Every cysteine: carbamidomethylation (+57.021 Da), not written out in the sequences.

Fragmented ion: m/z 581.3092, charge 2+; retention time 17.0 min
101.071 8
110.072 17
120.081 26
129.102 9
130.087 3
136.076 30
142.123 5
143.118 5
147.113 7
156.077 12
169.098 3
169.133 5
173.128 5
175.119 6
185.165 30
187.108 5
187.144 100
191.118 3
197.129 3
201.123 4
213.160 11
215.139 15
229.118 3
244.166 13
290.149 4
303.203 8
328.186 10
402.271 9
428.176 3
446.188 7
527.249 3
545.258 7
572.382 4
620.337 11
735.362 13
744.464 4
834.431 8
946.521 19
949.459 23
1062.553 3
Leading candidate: VLDVDSTGISR
Match probability: 99%
Modifications: none
Elemental formula: C48H84N14O19
Error: +0.1 ppm
Explained intensity: 25%
Source protein: 60S ribosomal export protein NMD3 (NMD3, P38861)
Position in protein: 320-330
Taxon: Saccharomyces cerevisiae
Peptide ends: one end was not made by the enzyme
Peaks accounted for:
mz,ion
185.165,a_2+
949.459,y_9+
735.362,y_7+
620.337,y_6+
213.160,b_2+
328.186,b_3+
834.431,y_8+
175.119,y_1+
1062.553,y_10+

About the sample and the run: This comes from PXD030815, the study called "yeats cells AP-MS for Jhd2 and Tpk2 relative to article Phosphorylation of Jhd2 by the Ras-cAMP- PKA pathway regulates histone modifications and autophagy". The sample originates from Saccharomyces cerevisiae. The sample: material: affinity-purified protein complexes from cell lysate; medium: YPD rich medium; time: grown to OD600 1.0; extract: anti-FLAG or IgG bead affinity purification, on-bead trypsin digest. The peptides come from proteins digested with trypsin. Mass spectrometer Q Exactive HF, fragmentation HCD.